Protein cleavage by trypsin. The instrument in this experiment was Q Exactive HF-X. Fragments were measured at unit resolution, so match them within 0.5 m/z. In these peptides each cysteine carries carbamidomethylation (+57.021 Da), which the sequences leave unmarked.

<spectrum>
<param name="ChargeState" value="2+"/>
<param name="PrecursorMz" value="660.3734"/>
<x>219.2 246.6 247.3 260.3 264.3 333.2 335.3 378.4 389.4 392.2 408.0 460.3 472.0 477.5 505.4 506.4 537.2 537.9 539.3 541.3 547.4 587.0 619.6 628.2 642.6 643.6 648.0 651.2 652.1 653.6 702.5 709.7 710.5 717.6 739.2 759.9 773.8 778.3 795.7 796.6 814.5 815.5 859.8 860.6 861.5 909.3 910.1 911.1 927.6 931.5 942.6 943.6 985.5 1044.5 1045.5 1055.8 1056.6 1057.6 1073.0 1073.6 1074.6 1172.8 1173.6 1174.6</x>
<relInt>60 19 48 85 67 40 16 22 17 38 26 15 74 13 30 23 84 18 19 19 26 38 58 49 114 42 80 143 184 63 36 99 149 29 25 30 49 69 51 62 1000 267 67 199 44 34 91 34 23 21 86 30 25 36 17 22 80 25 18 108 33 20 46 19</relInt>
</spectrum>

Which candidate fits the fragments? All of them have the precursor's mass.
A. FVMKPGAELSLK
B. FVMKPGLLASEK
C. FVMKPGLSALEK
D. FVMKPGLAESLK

Answer: C
Matched b and y ions: 16 for A, 16 for B, 20 for C and 16 for D.

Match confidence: very high, 99%
Peak identities:
219.2	a2
247.3	b2
389.4	y3
460.3	y4
472.0	y9^2
506.4	b4
537.2	y10^2
547.4	y5
587.0	y11^2
717.6	y7
796.6	y8-H2O
814.5	y8
815.5	y8+i
860.6	b8
861.5	b8+i
931.5	b9
942.6	y9
943.6	y9+i
1044.5	b10
1045.5	b10+i
1056.6	y10-NH3
1057.6	y10-NH3+i
1073.6	y10
1074.6	y10+i
1172.8	y11
1173.6	b11
1174.6	b11+i